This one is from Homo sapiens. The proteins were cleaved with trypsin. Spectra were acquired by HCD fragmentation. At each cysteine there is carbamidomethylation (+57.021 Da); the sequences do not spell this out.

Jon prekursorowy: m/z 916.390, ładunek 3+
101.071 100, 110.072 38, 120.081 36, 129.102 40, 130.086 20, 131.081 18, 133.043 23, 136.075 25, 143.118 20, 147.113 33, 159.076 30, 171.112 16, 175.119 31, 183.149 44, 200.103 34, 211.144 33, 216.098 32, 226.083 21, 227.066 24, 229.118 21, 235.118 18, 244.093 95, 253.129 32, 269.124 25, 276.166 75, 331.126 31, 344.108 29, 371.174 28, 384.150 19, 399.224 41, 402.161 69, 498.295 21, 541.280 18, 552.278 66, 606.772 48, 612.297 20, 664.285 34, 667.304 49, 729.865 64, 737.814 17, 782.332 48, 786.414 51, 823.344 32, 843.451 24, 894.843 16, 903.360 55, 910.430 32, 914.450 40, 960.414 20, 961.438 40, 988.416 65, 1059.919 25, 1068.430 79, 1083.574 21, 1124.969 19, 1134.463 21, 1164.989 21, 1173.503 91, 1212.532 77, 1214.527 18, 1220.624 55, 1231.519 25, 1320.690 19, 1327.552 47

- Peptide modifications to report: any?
  Yep: deamidation on N14.

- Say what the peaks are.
  101.071 (imm(Q)); 120.081 (imm(F)); 131.081 (a2); 133.043 (imm(C(cam))); 143.118 (internal GL-CO); 159.076 (b2); 171.112 (internal GL); 175.119 (y1); 183.149 (internal PL-CO); 211.144 (internal PL); 216.098 (internal SQ); 244.093 (internal QD); 269.124 (b3-H2O); 276.166 (y2); 331.126 (internal SQD); 371.174 (internal PLC); 384.150 (b4-H2O); 402.161 (b4); 541.280 (internal PLCGL); 552.278 (y4); 606.772 (y10^2); 612.297 (b6); 664.285 (y11^2); 667.304 (y5); 737.814 (y12^2); 782.332 (y6); 823.344 (y14^2); 894.843 (y15-NH3^2); 903.360 (y15^2); 910.430 (y7); 988.416 (y17^2); 1059.919 (y18-NH3^2); 1068.430 (y18^2); 1124.969 (y19^2); 1164.989 (y20-NH3^2); 1173.503 (y20^2); 1212.532 (y10); 1327.552 (y11)

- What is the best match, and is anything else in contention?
  ASQDPLCGLCGNFN(+0.98)GNMKDDFETR (confidence 0.99)

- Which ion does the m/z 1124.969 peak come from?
  m/z 1124.969 is identified as y19^2, representing the last 19 residues (LCGLCGNFNGNMKDDFETR), charge 2+.

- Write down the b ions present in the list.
  b2, b4 and b6.

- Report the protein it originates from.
  Mucin-6 (MUC6, Q6W4X9), residues 993 to 1016.

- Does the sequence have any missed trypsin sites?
  Count: 1. Location: after K18.